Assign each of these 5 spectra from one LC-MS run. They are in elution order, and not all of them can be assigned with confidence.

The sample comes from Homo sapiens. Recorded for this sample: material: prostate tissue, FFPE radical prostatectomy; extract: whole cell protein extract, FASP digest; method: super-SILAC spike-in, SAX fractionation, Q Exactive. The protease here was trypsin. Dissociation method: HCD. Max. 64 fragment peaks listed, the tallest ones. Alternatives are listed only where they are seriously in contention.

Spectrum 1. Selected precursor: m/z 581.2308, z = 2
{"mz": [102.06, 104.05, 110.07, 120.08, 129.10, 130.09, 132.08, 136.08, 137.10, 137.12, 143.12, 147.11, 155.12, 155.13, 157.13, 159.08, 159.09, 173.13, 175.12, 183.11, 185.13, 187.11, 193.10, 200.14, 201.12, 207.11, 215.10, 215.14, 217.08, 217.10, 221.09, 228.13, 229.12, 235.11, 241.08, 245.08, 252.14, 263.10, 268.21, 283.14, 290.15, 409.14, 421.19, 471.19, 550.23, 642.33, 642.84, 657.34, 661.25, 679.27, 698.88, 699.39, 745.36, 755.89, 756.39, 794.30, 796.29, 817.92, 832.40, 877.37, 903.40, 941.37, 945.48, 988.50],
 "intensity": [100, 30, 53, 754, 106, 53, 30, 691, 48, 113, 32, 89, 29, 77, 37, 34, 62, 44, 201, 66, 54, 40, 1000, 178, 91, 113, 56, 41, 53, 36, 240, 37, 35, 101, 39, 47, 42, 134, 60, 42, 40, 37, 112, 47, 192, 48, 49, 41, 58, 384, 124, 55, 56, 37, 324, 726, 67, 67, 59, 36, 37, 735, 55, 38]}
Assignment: GYFDEEMN[Deamidated]R (confidence 0.99)
Modified residues: deamidation on N8
Theoretical neutral mass: 1160.4444 Da
Order taken from the database: G1-Y2
Interpreted peaks:
| m/z | ion |
|---|---|
| 102.06 | E immonium |
| 104.05 | M immonium |
| 120.08 | F immonium |
| 136.08 | Y immonium |
| 175.12 | y1 |
| 193.10 | a2 |
| 217.08 | int(DE-CO) |
| 221.09 | b2 |
| 235.11 | int(FD-CO) |
| 245.08 | int(DE) |
| 263.10 | int(FD) |
| 290.15 | y2 |
| 421.19 | y3 |
| 471.19 | y7 2+ |
| 550.23 | y4 |
| 679.27 | y5 |
| 794.30 | y6 |
| 941.37 | y7 |

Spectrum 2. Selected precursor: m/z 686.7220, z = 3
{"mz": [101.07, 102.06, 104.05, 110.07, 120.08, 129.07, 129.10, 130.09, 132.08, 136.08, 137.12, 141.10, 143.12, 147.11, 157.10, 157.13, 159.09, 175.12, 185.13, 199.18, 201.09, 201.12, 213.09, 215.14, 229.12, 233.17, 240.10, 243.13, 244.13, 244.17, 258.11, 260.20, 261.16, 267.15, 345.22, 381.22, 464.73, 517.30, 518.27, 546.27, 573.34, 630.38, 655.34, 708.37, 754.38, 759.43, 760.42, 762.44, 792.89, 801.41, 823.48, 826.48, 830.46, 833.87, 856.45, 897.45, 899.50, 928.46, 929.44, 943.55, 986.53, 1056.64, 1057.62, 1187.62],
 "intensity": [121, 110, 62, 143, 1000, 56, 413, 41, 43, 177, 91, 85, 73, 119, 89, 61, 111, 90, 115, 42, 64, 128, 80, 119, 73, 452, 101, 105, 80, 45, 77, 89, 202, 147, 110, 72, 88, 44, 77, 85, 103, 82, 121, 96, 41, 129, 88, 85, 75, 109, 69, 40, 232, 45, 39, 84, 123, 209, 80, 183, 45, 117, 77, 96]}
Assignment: FLEQQN[Deamidated]KILLAELEQLK (confidence 0.45); alternatively FLEQQ[Deamidated]NKILLAELEQLK (confidence 0.25); alternatively FLEQ[Deamidated]QNKILLAELEQLK (confidence 0.25)
Same sequence; the site is what is uncertain.
Interpreted peaks (best match):
| m/z | ion |
|---|---|
| 101.07 | Q immonium |
| 102.06 | E immonium |
| 120.08 | F immonium |
| 129.10 | y1-H2O |
| 130.09 | y1-NH3 |
| 147.11 | y1 |
| 233.17 | a2 |
| 260.20 | y2 |
| 261.16 | b2 |
| 517.30 | y4 |
| 630.38 | y5 |
| 759.43 | y6 |
| 762.44 | b13-H2O 2+ |
| 826.48 | y14-NH3 2+ |
| 830.46 | y7 |
| 899.50 | y15 2+ |
| 943.55 | y8 |
| 1056.64 | y9 |

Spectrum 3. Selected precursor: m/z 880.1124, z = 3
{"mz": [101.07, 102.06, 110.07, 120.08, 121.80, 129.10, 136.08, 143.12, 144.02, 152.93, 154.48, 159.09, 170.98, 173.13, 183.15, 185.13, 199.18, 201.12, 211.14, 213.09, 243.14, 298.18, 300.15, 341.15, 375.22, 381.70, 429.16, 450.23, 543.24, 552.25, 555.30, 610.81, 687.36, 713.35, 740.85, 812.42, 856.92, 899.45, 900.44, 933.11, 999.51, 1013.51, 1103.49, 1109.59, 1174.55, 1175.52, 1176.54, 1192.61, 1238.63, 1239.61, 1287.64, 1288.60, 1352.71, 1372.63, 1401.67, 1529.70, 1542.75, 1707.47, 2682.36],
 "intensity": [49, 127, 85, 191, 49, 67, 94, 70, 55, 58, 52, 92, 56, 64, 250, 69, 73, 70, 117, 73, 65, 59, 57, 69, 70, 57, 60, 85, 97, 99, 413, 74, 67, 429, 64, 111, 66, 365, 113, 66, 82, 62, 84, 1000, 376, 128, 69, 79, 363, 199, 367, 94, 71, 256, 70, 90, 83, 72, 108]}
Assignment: LPDN[Deamidated]VTFEEGALIEPLSVGIHAC[Carbamidomethyl]R (confidence 0.90)
Modified residues: deamidation on N4 and carbamidomethylation on C23
Theoretical neutral mass: 2637.3109 Da
Order taken from the database: L1-P2, D3-T6, F7-G10, P15-L16, G19-I20, H21-R24
Interpreted peaks:
| m/z | ion |
|---|---|
| 102.06 | E immonium |
| 110.07 | H immonium |
| 120.08 | F immonium |
| 173.13 | int(VT-CO) |
| 183.15 | a2 |
| 185.13 | int(AL) |
| 201.12 | int(VT) |
| 211.14 | b2 |
| 213.09 | int(PD) |
| 243.14 | int(IE) |
| 298.18 | a3 |
| 450.23 | y8 2+ |
| 543.24 | y4 |
| 555.30 | y10 2+ |
| 610.81 | y11-H2O 2+ |
| 713.35 | y6 |
| 812.42 | y7 |
| 899.45 | y8 |
| 999.51 | y18 2+ |
| 1103.49 | b10 |
| 1109.59 | y10 |
| 1174.55 | b11 |
| 1238.63 | y11 |

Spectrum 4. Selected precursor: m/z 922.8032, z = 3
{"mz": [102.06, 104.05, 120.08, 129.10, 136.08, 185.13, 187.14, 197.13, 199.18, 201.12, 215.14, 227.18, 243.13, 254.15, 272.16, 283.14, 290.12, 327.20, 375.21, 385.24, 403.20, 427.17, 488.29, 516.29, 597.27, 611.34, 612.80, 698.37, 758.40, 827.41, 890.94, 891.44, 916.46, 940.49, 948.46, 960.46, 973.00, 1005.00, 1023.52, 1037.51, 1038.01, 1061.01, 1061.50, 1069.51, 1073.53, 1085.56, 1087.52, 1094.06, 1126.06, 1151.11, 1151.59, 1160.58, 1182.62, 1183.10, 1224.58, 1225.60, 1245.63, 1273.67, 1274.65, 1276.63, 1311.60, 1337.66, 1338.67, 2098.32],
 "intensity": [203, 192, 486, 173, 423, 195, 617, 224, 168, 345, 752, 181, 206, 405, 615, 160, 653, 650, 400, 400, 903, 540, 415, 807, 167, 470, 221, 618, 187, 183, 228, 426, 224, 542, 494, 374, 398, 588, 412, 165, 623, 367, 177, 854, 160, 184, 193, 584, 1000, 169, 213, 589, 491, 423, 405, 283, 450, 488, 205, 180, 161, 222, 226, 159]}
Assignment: ITGMLLEIDNSELLYMLESPESLR (confidence 0.90)
Modified residues: none
Theoretical neutral mass: 2765.3867 Da
Order taken from the database: I1-T2, N10-L13, Y15-R24
Interpreted peaks:
| m/z | ion |
|---|---|
| 102.06 | E immonium |
| 104.05 | M immonium |
| 136.08 | Y immonium |
| 187.14 | a2 |
| 197.13 | b2-H2O |
| 199.18 | int(LL-CO) |
| 201.12 | int(SL) |
| 215.14 | b2 |
| 227.18 | int(LL) |
| 243.13 | int(LE) |
| 254.15 | b3-H2O |
| 272.16 | b3 |
| 290.12 | int(TGM) |
| 375.21 | a4 |
| 403.20 | b4 |
| 488.29 | a5 |
| 516.29 | b5 |
| 612.80 | y10 2+ |
| 758.40 | b7 |
| 890.94 | y15 2+ |
| 891.44 | y15 2+ M+1 |
| 948.46 | y16 2+ |
| 1005.00 | y17 2+ |
| 1061.01 | y18-NH3 2+ |
| 1069.51 | y18 2+ |
| 1126.06 | y19 2+ |
| 1182.62 | y20 2+ |
| 1224.58 | y10 |
| 1276.63 | y22 2+ |
| 1337.66 | y11 |
| 1338.67 | y11 M+1 |

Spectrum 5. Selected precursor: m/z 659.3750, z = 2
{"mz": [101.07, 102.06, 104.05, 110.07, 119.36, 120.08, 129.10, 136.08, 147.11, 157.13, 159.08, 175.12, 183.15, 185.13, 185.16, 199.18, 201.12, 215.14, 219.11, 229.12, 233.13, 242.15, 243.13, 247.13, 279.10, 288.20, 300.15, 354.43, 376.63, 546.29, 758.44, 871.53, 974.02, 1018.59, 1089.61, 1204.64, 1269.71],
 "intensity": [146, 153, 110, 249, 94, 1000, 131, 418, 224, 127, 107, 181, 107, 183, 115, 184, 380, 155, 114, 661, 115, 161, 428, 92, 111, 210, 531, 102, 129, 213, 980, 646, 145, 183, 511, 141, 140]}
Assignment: LDAFLVLEQ[Deamidated]LR (confidence 0.99)
Modified residues: deamidation on Q9
Theoretical neutral mass: 1316.7340 Da
Order taken from the database: V6-L7, E8-Q9
Interpreted peaks:
| m/z | ion |
|---|---|
| 102.06 | E immonium |
| 120.08 | F immonium |
| 175.12 | y1 |
| 201.12 | a2 |
| 215.14 | int(LE-CO) |
| 219.11 | int(AF) |
| 229.12 | b2 |
| 243.13 | int(LE) |
| 288.20 | y2 |
| 300.15 | b3 |
| 546.29 | y4 |
| 758.44 | y6 |
| 871.53 | y7 |
| 1018.59 | y8 |
| 1204.64 | y10 |